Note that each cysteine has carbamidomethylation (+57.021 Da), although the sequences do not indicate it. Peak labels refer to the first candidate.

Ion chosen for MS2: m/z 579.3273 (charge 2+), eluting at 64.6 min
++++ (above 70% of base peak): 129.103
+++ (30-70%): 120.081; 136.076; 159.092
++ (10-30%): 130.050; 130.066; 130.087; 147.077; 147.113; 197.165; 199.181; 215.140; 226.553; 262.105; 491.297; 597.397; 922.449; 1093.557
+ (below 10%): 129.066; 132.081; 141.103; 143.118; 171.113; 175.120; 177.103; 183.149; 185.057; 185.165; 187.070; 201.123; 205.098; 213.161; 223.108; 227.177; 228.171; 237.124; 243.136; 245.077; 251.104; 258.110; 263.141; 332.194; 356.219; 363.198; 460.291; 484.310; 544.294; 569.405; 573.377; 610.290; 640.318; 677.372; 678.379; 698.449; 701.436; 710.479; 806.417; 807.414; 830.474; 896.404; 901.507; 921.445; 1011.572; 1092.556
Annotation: 147.077 y1 +Q; 262.105 y2 +D; 484.310 b4; 597.397 b5 +I; 710.479 b6 +I; 1011.572 b9 +ADD; 129.066 y1-H2O; 130.050 y1-NH3; 245.077 y2-NH3; 569.405 a5
Peptide call: KIELIIADDQ
Match probability: 75%

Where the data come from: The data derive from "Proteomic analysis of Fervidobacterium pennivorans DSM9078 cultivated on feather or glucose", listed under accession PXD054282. Organism of origin: Fervidobacterium pennivorans DSM 9078. Experimental condition: strain: DSM 9078; genome: CP003260. Digestion protease: trypsin. Recorded on Orbitrap Exploris 480.